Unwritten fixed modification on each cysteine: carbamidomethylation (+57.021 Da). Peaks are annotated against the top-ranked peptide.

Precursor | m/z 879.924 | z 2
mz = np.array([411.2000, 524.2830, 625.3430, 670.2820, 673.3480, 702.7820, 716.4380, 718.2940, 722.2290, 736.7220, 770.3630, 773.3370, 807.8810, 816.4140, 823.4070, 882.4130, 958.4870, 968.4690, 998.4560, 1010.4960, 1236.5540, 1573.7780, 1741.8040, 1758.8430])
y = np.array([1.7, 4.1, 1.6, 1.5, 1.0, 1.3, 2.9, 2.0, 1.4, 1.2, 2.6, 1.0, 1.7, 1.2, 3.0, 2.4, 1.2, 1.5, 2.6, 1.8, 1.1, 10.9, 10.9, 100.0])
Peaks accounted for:
m/z 1573.7780: y15+
m/z 411.2000: b4+
m/z 524.2830: b5+ +L
m/z 958.4870: b9-NH3+
m/z 1758.8430: precursor+
Sequence: NAPQLTHNVSFSGGSDK, tentative, 60%

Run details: Species: Flavobacterium johnsoniae. Proteolysis was carried out with trypsin. Instrument | timsTOF Pro.